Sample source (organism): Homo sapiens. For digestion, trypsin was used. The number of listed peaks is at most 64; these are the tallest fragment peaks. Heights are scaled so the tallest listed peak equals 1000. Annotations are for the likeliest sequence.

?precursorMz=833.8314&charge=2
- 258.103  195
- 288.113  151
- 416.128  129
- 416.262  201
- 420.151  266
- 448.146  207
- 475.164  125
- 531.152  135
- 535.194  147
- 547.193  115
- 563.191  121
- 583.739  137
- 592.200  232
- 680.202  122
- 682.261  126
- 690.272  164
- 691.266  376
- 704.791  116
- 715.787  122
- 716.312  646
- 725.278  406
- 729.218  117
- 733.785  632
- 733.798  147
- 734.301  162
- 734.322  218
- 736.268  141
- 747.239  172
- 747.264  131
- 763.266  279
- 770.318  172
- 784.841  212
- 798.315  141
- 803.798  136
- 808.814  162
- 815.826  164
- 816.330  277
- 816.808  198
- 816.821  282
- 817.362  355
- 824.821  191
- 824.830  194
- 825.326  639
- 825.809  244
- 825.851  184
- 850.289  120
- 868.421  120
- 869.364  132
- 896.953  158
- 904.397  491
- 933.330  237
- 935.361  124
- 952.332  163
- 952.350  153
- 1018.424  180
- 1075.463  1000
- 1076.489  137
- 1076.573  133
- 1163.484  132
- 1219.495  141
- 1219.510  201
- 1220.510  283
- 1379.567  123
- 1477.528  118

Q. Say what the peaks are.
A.
- 416.262: y3 +QIR
- 716.312: y5 +GY(ph)
- 817.362: y6 +T
- 904.397: y7 +S
- 1018.424: y8 +N
- 1075.463: y9 +G
- 1219.510: y11 +GS
- 1379.567: y12 +C(cam)
- 690.272: y12(2+)
- 733.785: y13(2+) +S
- 798.315: y14(2+) +E
- 448.146: b4
- 592.200: b6 +GS
- 763.266: b8 +GN
- 850.289: b9 +S
- 725.278: y13-NH3(2+)
- 933.330: b10-H2O
- 784.841: parent-H3PO4(2+)
- 824.821: parent-H2O(2+)
- 825.326: parent-NH3(2+)
- 1220.510: y11+i

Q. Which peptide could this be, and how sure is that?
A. AESC(cam)GSGNSTGY(ph)QIR
Est. probability: 99%
Lower-ranked matches: none

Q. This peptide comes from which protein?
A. ATP-dependent DNA/RNA helicase DHX36 (DHX36, Q9H2U1), residues 281 to 295.

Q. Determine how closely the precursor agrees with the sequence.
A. From the calculated m/z, 833.8300, an error of +1.7 ppm follows.

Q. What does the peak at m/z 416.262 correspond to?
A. m/z 416.262 is identified as y3, representing the last 3 residues (QIR), charge 1+.

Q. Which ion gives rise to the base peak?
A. m/z 1075.463 is due to y9, that is, the last 9 residues (GNSTGYQIR), charge 1+.